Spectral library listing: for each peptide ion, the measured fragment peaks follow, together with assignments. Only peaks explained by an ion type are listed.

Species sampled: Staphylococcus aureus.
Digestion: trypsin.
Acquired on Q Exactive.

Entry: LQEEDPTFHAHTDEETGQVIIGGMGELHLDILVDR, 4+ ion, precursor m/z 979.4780
pico m/z 3674.73, int. 100.0 [y33 13C]
pico m/z 1524.78, int. 90.4 [y14]
pico m/z 1637.87, int. 71.1 [y15]
pico m/z 242.15, int. 68.4 [b2]
pico m/z 1750.95, int. 60.9 [y16]
pico m/z 3300.61, int. 41.6 [y30]
pico m/z 2164.94, int. 30.8 [b19]
pico m/z 843.49, int. 30.8 [y7]
pico m/z 3673.73, int. 29.7 [y33]
pico m/z 1467.76, int. 28.0 [y13]
pico m/z 2955.46, int. 27.7 [y27]
pico m/z 3656.72, int. 26.4 [y33-17]
pico m/z 1093.63, int. 26.1 [y9]
pico m/z 615.38, int. 25.8 [y5]
pico m/z 1850.01, int. 25.1 [y17]
pico m/z 730.41, int. 24.2 [y6]
pico m/z 2065.86, int. 20.2 [b18]
pico m/z 1279.71, int. 18.3 [y11]
pico m/z 175.12, int. 18.1 [y1]
pico m/z 225.12, int. 18.0 [b2-17]
pico m/z 371.19, int. 16.8 [b3]
pico m/z 640.35, int. 16.0 [y11^2]
pico m/z 2048.84, int. 15.8 [b18-17]
pico m/z 502.30, int. 14.9 [y4]
pico m/z 3544.67, int. 14.1 [y32]
pico m/z 1305.64, int. 13.3 [y24^2]
pico m/z 615.26, int. 13.2 [b5]
pico m/z 490.78, int. 12.4 [y8^2]
pico m/z 881.37, int. 12.1 [b15-18^2]
pico m/z 1892.88, int. 11.1 [y34-17^2]
pico m/z 290.14, int. 10.8 [y2]
pico m/z 258.11, int. 9.8 [internal QE]
pico m/z 285.16, int. 8.8 [internal GQV]
Match probability: 99%

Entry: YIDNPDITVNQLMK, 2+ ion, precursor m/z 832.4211
pico m/z 1158.62, int. 100.0 [y10]
pico m/z 249.16, int. 60.1 [a2]
pico m/z 1387.68, int. 30.9 [y12]
pico m/z 136.08, int. 25.5 [immonium Y]
pico m/z 633.34, int. 24.2 [y5]
pico m/z 732.41, int. 21.3 [y6]
pico m/z 946.54, int. 19.6 [y8]
pico m/z 1061.56, int. 19.5 [y9]
pico m/z 277.15, int. 18.1 [b2]
pico m/z 392.18, int. 14.5 [b3]
pico m/z 1272.66, int. 13.6 [y11]
pico m/z 519.29, int. 8.9 [y4]
pico m/z 701.28, int. 7.5 [b6-17]
pico m/z 506.22, int. 7.4 [b4]
pico m/z 1140.60, int. 6.9 [y10-18]
pico m/z 391.24, int. 6.6 [y3]
pico m/z 230.08, int. 5.4 [internal DN]
pico m/z 1370.66, int. 5.2 [y12-17]
pico m/z 213.09, int. 5.2 [internal PD]
pico m/z 489.20, int. 5.1 [b4-17]
pico m/z 326.17, int. 4.6 [internal PDI]
pico m/z 343.16, int. 3.7 [internal IDN]
pico m/z 616.31, int. 3.7 [y5-17]
pico m/z 356.19, int. 3.6 [internal NQL]
pico m/z 147.11, int. 3.6 [y1]
pico m/z 814.36, int. 3.4 [b7-17]
pico m/z 823.91, int. 3.0 [parent-17^2]
pico m/z 315.17, int. 2.9 [internal TVN]
pico m/z 243.11, int. 2.9 [internal NQ]
pico m/z 442.16, int. 2.6 [internal DNPD]
pico m/z 130.09, int. 2.6 [y1-17]
Match probability: 99%

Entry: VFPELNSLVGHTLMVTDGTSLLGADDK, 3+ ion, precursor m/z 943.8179
pico m/z 1192.57, int. 100.0 [y12]
pico m/z 1292.15, int. 85.0 [y25^2]
pico m/z 219.15, int. 69.9 [a2]
pico m/z 505.22, int. 62.4 [y5]
pico m/z 976.49, int. 62.1 [y10]
pico m/z 120.08, int. 55.3 [immonium F]
pico m/z 2566.29, int. 53.0 [y25-17]
pico m/z 1091.52, int. 49.8 [y11]
pico m/z 618.31, int. 40.3 [y6]
pico m/z 227.10, int. 38.7 [internal PE]
pico m/z 2566.30, int. 29.7 [y25-18 13C]
pico m/z 731.39, int. 28.0 [y7]
pico m/z 247.14, int. 27.8 [b2]
pico m/z 818.42, int. 25.9 [y8]
pico m/z 1422.68, int. 24.7 [y14]
pico m/z 199.11, int. 23.9 [internal PE-28]
pico m/z 2486.26, int. 21.9 [y24]
pico m/z 377.17, int. 19.7 [y3]
pico m/z 2357.20, int. 18.1 [y23]
pico m/z 262.14, int. 17.1 [y2]
pico m/z 919.47, int. 17.0 [y9]
pico m/z 2468.22, int. 15.8 [y24-18]
pico m/z 2244.11, int. 15.0 [y22]
pico m/z 213.16, int. 14.3 [internal LV]
pico m/z 1636.80, int. 13.4 [y16]
pico m/z 454.23, int. 13.3 [internal PELN]
pico m/z 1535.76, int. 12.7 [y15]
pico m/z 448.20, int. 11.6 [y4]
pico m/z 340.19, int. 11.5 [internal PEL]
pico m/z 2565.29, int. 10.9 [y25-18]
pico m/z 769.39, int. 8.3 [b7-18]
pico m/z 130.09, int. 4.3 [y1-17]
Match probability: 99%